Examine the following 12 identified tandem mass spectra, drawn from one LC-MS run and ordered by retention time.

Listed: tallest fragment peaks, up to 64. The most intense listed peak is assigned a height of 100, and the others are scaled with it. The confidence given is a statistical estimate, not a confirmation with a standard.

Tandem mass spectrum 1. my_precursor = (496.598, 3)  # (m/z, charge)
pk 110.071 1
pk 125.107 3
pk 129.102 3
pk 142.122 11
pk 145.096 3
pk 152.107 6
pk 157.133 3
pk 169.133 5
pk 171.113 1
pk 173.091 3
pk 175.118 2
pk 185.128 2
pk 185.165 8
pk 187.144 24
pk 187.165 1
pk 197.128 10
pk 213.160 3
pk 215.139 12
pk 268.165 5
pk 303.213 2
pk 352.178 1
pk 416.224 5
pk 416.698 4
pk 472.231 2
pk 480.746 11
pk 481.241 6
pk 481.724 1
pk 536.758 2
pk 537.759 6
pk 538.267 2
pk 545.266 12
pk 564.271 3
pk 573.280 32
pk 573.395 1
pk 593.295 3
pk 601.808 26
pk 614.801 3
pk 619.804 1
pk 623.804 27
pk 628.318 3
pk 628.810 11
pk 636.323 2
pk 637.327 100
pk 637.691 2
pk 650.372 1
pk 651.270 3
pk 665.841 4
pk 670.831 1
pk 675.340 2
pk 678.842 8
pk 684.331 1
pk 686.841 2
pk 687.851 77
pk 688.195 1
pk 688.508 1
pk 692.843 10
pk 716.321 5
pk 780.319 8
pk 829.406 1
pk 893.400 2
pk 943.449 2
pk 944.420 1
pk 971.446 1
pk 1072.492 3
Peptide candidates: {"LTALEERENERK": "near certain, 99%"}
Chemical formula: C61H106N20O23
Calculated monoisotopic mass: 1486.7740 Da
Intensity explained: 65%
Backbone bonds with an ion: 8 of 11
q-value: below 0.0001
Neutral mass: 1486.772 Da
Residues the ladder does not order: E8-E10, R11-K12
Peaks accounted for: {"y10^2": 637.327, "y11^2": 687.851, "y9^2": 601.808, "a2": 187.144, "y8^2": 545.266, "b2": 215.139, "y7^2": 480.746, "y10-17^2": 628.810, "b2-18": 197.128, "y11-18^2": 678.842, "b3-18": 268.165, "y6^2": 416.224, "int(AL-28)": 157.133, "int(TA-28)": 145.096, "b10^2": 593.295, "y8-17": 1072.492, "y10-18^2": 628.318, "y1-18": 129.102, "int(TA)": 173.091, "int(AL)": 185.128, "y5": 675.340, "y2": 303.213, "y7-17^2": 472.231, "y7-17": 943.449, "y8-17^2": 536.758}

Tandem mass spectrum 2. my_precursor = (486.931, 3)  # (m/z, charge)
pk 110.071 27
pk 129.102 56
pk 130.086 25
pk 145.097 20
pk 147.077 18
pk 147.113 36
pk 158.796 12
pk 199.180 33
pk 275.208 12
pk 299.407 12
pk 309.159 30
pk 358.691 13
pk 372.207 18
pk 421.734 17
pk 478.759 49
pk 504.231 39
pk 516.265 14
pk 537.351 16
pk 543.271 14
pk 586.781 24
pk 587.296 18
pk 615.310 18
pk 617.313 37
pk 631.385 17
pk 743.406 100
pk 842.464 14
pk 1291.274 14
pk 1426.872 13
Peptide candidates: {"TAHGHLVPDRIDK": "very likely, 90%"}
Chemical formula: C63H103N21O19
Calculated monoisotopic mass: 1457.7739 Da
Intensity explained: 60%
Backbone bonds with an ion: 4 of 12
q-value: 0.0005
Neutral mass: 1457.771 Da
Residues the ladder does not order: T1-H5, P8-D12
Peaks accounted for: {"y6": 743.406, "y1-18": 129.102, "b5": 504.231, "b6": 617.313, "y1": 147.113, "b6^2": 309.159, "imm H": 110.071, "y1-17": 130.086, "a2": 145.097, "y6^2": 372.207, "y7^2": 421.734, "y7": 842.464, "b7^2": 358.691}

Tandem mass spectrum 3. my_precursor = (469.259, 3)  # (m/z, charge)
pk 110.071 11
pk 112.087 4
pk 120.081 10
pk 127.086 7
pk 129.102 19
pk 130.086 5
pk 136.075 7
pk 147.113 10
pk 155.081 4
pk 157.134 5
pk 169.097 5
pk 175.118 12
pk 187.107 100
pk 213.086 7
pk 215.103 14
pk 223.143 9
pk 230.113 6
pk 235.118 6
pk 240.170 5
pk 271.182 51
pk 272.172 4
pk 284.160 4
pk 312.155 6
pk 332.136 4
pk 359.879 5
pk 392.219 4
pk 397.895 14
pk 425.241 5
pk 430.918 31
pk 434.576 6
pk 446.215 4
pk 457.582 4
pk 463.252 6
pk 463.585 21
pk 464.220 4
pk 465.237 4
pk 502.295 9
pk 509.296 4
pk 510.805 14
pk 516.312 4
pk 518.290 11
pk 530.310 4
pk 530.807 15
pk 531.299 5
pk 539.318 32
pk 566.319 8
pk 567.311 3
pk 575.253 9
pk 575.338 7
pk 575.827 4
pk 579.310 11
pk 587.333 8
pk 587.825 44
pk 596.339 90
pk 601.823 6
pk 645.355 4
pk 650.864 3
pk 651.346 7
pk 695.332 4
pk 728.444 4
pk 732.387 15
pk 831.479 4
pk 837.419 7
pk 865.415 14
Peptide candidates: {"DVNGPPRELRPR": "near certain, 99%"}
Chemical formula: C59H100N22O18
Calculated monoisotopic mass: 1404.7586 Da
Intensity explained: 66%
Backbone bonds with an ion: 7 of 11
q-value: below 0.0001
Neutral mass: 1404.755 Da
Residues the ladder does not order: P5-E8, L9-R10
Peaks accounted for: {"a2": 187.107, "y10^2": 596.339, "y4^2": 271.182, "y10-17^2": 587.825, "y9^2": 539.318, "y11^3": 430.918, "prec-17^3": 463.585, "y9-17^2": 530.807, "y8^2": 510.805, "y10^3": 397.895, "b2": 215.103, "b8": 865.415, "y1": 175.118, "y8-17^2": 502.295, "y10-18^2": 587.333, "int(GP-28)": 127.086, "a8": 837.419, "prec-18^3": 463.252, "y9^3": 359.879, "int(GP)": 155.081, "imm R-17": 112.087, "y9-18^2": 530.310, "y2": 272.172}

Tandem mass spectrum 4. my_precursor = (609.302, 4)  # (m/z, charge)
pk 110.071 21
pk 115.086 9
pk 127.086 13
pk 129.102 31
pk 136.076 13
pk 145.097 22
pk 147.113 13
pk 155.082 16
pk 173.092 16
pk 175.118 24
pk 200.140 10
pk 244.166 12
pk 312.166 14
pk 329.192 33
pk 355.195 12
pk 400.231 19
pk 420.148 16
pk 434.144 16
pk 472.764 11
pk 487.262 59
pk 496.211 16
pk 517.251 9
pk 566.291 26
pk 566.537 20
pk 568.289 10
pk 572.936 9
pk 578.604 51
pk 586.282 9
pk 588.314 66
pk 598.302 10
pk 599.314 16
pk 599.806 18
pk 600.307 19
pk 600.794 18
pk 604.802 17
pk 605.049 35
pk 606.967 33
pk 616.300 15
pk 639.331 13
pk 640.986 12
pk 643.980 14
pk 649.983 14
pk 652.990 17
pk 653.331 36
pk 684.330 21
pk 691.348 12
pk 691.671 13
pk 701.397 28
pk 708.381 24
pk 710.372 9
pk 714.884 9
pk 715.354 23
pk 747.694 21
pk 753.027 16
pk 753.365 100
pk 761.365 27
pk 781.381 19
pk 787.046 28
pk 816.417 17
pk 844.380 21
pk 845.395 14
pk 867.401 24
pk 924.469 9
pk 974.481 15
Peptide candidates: {"GDMEDRRPPGQKPGPDLTSAPGR": "very likely, 90%"}
Chemical formula: C100H164N34O35S
Calculated monoisotopic mass: 2433.1819 Da
Intensity explained: 38%
Backbone bonds with an ion: 10 of 22
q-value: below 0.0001
Neutral mass: 2433.179 Da
Residues the ladder does not order: G1-D2, M3-K12, P13-G14, P21-G22
Peaks accounted for: {"y6": 588.314, "y5": 487.262, "b16^3": 578.604, "prec-17^4": 605.049, "y3": 329.192, "y7": 701.397, "b14^2": 761.365, "y21^4": 566.291, "y1": 175.118, "b16^2": 867.401, "b12^2": 684.330, "y4": 400.231, "y8": 816.417, "prec-18^4": 604.802, "b17^3": 616.300, "b18^2": 974.481, "b18^3": 649.983, "y3-17": 312.166}

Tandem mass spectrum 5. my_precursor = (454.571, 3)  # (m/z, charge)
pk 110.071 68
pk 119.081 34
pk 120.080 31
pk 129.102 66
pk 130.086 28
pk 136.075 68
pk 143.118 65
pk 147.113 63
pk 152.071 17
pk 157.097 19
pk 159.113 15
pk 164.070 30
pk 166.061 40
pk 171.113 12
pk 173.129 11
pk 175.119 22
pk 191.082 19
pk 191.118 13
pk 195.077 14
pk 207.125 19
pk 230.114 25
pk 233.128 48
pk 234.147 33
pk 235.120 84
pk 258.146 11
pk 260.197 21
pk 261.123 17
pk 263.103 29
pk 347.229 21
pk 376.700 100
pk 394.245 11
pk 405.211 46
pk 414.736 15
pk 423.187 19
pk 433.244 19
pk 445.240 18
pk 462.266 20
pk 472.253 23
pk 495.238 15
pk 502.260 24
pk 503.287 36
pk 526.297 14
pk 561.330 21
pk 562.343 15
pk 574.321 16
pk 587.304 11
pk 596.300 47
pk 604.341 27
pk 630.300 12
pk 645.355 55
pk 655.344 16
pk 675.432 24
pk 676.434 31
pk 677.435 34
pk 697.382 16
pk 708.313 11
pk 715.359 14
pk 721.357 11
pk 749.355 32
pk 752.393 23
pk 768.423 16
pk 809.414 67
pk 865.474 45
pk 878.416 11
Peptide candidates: {"GIGREMAYHLSK": "near certain, 99%"}
Chemical formula: C59H96N18O17S
Calculated monoisotopic mass: 1360.6922 Da
Intensity explained: 27%
Backbone bonds with an ion: 6 of 11
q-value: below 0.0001
Neutral mass: 1360.691 Da
Residues the ladder does not order: G1-I2, G3-A7
Peaks accounted for: {"imm H": 110.071, "imm Y": 136.075, "y1-18": 129.102, "a2": 143.118, "y1": 147.113, "y10^2": 596.300, "y2": 234.147, "y1-17": 130.086, "y3": 347.229, "b7": 715.359, "b2": 171.113, "y10-18^2": 587.304, "b8": 878.416}

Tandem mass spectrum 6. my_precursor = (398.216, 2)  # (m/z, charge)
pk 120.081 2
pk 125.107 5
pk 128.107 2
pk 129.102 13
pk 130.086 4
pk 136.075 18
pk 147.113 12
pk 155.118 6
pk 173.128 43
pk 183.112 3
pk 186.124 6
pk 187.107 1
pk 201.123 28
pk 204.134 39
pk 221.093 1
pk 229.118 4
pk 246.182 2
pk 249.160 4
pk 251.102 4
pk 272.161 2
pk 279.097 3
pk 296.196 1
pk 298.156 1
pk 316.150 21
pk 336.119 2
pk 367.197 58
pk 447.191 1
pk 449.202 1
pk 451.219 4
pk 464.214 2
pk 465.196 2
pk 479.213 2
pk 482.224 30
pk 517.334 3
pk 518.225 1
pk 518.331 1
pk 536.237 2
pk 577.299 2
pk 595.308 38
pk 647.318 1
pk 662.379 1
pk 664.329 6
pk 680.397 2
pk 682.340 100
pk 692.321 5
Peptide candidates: {"LSLDYGK": "near certain, 99%"}
Chemical formula: C36H58N8O12
Calculated monoisotopic mass: 794.4174 Da
Intensity explained: 91%
Backbone bonds with an ion: 6 of 6
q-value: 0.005
Neutral mass: 794.417 Da
Residues the ladder does not order: none
Peaks accounted for: {"y6": 682.340, "y3": 367.197, "a2": 173.128, "y2": 204.134, "y5": 595.308, "y4": 482.224, "b2": 201.123, "int(SLD)": 316.150, "imm Y": 136.075, "y1-18": 129.102, "y1": 147.113, "y6-18": 664.329, "y2-18": 186.124, "y1-17": 130.086, "int(DY-28)": 251.102, "int(LD)": 229.118, "b2-18": 183.112, "int(DY)": 279.097, "y4-18": 464.214, "y5-18": 577.299, "y4-17": 465.196, "int(SLDY)": 479.213, "int(DYG)": 336.119, "int(YG)": 221.093, "b3-18": 296.196, "y5^2": 298.156, "y2-17": 187.107, "int(LDYG)": 449.202}

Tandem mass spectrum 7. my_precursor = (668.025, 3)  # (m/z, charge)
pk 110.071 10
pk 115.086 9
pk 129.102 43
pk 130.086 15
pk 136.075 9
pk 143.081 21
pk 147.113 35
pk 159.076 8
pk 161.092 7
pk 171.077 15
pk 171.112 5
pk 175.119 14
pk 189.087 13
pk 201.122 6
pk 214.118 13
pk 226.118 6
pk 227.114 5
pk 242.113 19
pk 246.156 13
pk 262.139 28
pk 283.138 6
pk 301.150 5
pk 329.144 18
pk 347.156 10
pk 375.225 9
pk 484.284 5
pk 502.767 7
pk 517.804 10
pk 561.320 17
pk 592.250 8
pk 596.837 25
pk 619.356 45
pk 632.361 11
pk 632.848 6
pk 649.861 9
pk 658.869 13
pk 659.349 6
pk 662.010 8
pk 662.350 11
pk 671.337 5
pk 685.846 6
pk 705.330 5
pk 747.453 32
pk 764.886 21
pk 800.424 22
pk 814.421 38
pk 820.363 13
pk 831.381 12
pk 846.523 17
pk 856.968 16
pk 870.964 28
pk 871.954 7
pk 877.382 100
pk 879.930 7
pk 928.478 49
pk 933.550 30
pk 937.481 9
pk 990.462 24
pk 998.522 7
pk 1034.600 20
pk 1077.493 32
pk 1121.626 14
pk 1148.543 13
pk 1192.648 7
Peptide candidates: {"SRIEQGIVDRSETGVLDK": "very likely, 90%"}
Chemical formula: C83H144N26O31
Calculated monoisotopic mass: 2001.0491 Da
Intensity explained: 30%
Backbone bonds with an ion: 6 of 17
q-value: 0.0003
Neutral mass: 2001.053 Da
Residues the ladder does not order: S1-D9, R10-E12, T13-G14
Peaks accounted for: {"b17^2": 928.478, "y1-18": 129.102, "b15^2": 814.421, "y1": 147.113, "y2": 262.139, "b16^2": 870.964, "b14^2": 764.886, "y1-17": 130.086, "y6": 632.361, "prec-17^3": 662.350, "y3": 375.225, "y9^2": 502.767, "b9": 998.522, "b12^2": 685.846, "int(IVDR)": 484.284, "b2-17": 227.114}

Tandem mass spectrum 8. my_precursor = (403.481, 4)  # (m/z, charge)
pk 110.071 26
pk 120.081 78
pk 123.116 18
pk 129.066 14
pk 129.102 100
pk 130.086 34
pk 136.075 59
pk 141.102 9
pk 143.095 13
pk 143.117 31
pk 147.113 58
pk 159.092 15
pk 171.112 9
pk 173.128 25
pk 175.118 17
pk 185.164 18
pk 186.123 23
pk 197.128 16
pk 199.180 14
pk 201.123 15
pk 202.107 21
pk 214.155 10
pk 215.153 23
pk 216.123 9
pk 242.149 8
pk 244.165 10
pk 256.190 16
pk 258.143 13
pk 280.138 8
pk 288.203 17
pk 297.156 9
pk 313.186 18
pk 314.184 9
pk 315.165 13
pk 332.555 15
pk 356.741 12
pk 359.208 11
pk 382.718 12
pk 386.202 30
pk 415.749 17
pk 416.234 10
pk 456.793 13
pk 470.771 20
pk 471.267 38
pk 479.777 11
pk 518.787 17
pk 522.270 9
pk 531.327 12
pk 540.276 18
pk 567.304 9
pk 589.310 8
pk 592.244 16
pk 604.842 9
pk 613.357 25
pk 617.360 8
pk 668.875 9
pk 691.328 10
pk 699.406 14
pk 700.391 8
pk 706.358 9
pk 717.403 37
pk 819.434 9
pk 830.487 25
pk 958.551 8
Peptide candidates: {"AGKEPGLQIWRVEK": "near certain, 99%"}
Chemical formula: C73H119N21O20
Calculated monoisotopic mass: 1609.8940 Da
Intensity explained: 57%
Backbone bonds with an ion: 8 of 13
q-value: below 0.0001
Neutral mass: 1609.895 Da
Residues the ladder does not order: A1-G2, K3-E4, P5-G6, R11-E13
Peaks accounted for: {"y1-18": 129.102, "b3-18^2": 120.081, "y1": 147.113, "y7-17^2": 471.267, "y5": 717.403, "y1-17": 130.086, "int(GL-28)": 143.117, "b4": 386.202, "y10^2": 613.357, "y6": 830.487, "int(GK)": 186.123, "y7-18^2": 470.771, "b6": 540.276, "y6^2": 415.749, "imm W": 159.092, "b2": 129.066, "y2-18": 258.143, "int(GKE)": 315.165, "y4": 531.327, "y5^2": 359.208, "y7^2": 479.777, "int(LQ-28)": 214.155, "y10-17^2": 604.842, "b6-18": 522.270, "int(GL)": 171.112, "y11-18^2": 668.875, "int(GKE-18)": 297.156, "y7": 958.551, "int(LQ)": 242.149}

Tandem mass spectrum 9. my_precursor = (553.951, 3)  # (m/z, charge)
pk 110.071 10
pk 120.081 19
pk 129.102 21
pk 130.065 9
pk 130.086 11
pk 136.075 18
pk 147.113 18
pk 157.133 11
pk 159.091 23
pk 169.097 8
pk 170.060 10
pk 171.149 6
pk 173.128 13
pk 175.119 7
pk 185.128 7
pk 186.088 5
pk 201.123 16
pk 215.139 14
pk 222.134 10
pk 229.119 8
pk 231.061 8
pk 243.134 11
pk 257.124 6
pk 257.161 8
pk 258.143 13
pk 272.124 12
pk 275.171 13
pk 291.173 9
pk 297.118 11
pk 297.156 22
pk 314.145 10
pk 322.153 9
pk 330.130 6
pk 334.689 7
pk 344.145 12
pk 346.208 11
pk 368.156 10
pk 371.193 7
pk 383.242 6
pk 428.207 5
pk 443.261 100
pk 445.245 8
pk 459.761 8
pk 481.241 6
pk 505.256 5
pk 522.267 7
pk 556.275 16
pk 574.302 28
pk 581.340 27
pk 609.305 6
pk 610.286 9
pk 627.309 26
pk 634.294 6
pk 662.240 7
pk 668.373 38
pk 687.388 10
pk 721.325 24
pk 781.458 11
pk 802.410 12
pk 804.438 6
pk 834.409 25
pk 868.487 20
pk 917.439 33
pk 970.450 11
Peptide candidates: {"WYEEALSISPTHVK": "very likely, 90%"}
Chemical formula: C77H114N18O23
Calculated monoisotopic mass: 1658.8304 Da
Intensity explained: 26%
Backbone bonds with an ion: 6 of 13
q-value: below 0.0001
Neutral mass: 1658.831 Da
Residues the ladder does not order: W1-L6, P10-T11, H12-V13
Peaks accounted for: {"y6": 668.373, "y5": 581.340, "imm W": 159.091, "y1-18": 129.102, "y8": 868.487, "imm Y": 136.075, "y1": 147.113, "y1-17": 130.086, "y7": 781.458, "imm H": 110.071, "a2": 322.153, "y5^2": 291.173, "y6^2": 334.689, "int(EEA)": 330.130, "y3": 383.242}
Likely also present: LEQGQAIDDLMPAQK, 3+, precursor 552.95. Ions: b2 243.134, y2 275.171, y3 346.208, b3 371.193, y4 443.261, b5 556.275, y5 574.302, b6 627.309, y6 687.388, y7 802.410, y8 917.439, b9 970.450

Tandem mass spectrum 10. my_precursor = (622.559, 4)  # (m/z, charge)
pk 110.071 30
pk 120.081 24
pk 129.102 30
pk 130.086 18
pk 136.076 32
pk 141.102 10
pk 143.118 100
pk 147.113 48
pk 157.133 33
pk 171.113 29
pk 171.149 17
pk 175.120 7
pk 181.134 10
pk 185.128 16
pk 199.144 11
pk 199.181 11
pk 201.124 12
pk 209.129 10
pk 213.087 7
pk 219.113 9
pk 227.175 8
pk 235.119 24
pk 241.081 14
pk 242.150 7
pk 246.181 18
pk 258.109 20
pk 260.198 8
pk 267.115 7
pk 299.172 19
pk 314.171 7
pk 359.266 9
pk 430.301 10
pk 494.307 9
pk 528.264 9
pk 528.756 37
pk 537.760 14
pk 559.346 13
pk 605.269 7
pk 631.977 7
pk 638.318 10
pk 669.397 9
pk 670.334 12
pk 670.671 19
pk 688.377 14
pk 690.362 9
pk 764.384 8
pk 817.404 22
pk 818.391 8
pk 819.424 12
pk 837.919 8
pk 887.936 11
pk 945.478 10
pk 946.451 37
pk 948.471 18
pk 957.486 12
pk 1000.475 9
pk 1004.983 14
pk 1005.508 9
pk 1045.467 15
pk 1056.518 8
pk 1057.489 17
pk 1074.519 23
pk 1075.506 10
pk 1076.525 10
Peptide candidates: {"LAYMPHTFFIGDHANMFPHLK": "very likely, 90%"}
Chemical formula: C118H167N29O27S2
Calculated monoisotopic mass: 2486.2028 Da
Intensity explained: 30%
Backbone bonds with an ion: 7 of 20
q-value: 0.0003
Neutral mass: 2486.207 Da
Residues the ladder does not order: L1-A2, Y3-M4, P5-H6, T7-H13, A14-F17, P18-H19
Peaks accounted for: {"y1": 147.113, "a2": 157.133, "imm Y": 136.076, "imm H": 110.071, "y1-18": 129.102, "imm F": 120.081, "y17^3 13C": 670.671, "y1-17": 130.086, "b2": 185.128, "y17^2": 1004.983, "y17^3": 670.334, "y8": 957.486, "y15^2": 887.936, "y4": 494.307, "y2": 260.198}

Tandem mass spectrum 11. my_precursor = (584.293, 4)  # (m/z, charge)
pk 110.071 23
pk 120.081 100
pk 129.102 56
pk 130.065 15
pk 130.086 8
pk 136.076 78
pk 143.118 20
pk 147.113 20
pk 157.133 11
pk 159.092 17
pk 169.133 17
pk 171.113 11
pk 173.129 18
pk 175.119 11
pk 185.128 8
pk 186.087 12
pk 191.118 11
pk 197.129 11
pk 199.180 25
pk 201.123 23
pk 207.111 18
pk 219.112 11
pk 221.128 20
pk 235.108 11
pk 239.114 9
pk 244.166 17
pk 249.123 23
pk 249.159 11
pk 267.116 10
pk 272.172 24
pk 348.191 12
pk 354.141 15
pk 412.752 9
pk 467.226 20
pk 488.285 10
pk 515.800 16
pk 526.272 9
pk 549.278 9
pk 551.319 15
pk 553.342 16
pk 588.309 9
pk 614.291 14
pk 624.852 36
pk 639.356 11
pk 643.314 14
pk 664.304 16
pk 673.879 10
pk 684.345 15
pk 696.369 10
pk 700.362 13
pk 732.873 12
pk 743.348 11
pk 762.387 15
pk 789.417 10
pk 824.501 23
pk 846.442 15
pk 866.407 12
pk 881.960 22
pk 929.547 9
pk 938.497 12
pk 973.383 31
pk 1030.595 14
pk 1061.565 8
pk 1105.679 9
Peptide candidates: {"THDIFEDDIFATEAIKPFPK": "near certain, 99%"}
Chemical formula: C109H160N24O33
Calculated monoisotopic mass: 2333.1580 Da
Intensity explained: 36%
Backbone bonds with an ion: 12 of 19
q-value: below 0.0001
Neutral mass: 2333.143 Da
Residues the ladder does not order: T1-H2, E6-D8, E13-K16, P17-F18
Peaks accounted for: {"imm F": 120.081, "y1-18": 129.102, "y11^2": 624.852, "b8": 973.383, "imm H": 110.071, "b4": 467.226, "y1": 147.113, "y2": 244.166, "y9^2": 515.800, "b3": 354.141, "y10^2": 551.319, "b5": 614.291, "y9": 1030.595, "y4": 488.285, "y8": 929.547, "b2": 239.114, "y1-17": 130.086}

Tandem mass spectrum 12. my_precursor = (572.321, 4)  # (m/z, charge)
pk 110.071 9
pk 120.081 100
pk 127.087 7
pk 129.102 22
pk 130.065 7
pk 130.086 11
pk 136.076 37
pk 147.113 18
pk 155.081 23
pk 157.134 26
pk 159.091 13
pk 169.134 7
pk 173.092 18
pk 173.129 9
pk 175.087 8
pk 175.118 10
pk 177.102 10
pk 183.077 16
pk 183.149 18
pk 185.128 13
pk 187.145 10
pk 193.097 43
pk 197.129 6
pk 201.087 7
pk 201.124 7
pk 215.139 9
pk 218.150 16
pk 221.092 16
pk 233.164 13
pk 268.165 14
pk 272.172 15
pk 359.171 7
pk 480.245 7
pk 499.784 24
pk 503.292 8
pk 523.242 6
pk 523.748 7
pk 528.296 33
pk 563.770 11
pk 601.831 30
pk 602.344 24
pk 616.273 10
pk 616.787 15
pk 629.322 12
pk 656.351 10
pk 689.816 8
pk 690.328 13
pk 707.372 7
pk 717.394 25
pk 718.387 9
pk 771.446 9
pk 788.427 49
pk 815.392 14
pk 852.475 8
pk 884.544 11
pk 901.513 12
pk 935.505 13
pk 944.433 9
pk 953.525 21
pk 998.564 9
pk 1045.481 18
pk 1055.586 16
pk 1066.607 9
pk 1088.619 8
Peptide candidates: {"EAGFLRPVTIFGPIADVAREK": "very likely, 90%"}
Chemical formula: C105H168N28O29
Calculated monoisotopic mass: 2285.2532 Da
Intensity explained: 57%
Backbone bonds with an ion: 9 of 20
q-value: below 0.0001
Neutral mass: 2285.255 Da
Residues the ladder does not order: E1-A2, G3-I10, D16-V17, A18-E20
Peaks accounted for: {"imm F": 120.081, "y7": 788.427, "y10^2": 528.296, "y11^2": 601.831, "int(IA-28)": 157.134, "y6": 717.394, "y9^2": 499.784, "int(GP)": 155.081, "y1-18": 129.102, "b9-18": 953.525, "a2": 173.092, "y1": 147.113, "y10": 1055.586, "b2-18": 183.077, "int(GPI)": 268.165, "int(IA)": 185.128, "y8": 901.513, "y1-17": 130.086, "b6-18": 656.351, "int(TI-28)": 187.145, "y9": 998.564, "b10-18": 1066.607, "int(VT-28)": 173.129, "int(TI)": 215.139, "b8-18": 852.475, "y4": 503.292, "int(VT)": 201.124, "int(GP-28)": 127.087, "b2": 201.087, "int(PV-28)": 169.134, "int(PV)": 197.129}

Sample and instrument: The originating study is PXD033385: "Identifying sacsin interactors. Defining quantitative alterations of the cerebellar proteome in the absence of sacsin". Organisms in this study: Homo sapiens and Mus musculus. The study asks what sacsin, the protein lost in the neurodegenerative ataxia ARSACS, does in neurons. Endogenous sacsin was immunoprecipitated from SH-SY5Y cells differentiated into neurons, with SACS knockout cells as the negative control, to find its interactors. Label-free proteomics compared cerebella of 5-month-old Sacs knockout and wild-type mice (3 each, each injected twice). Experimental condition: strain: C57BL/6; material: cerebellum; genotype: wild type; extract: whole tissue lysate (8 M urea); method: Orbitrap Exploris 480. Enzymatic digestion was performed using trypsin. Dissociation method: HCD.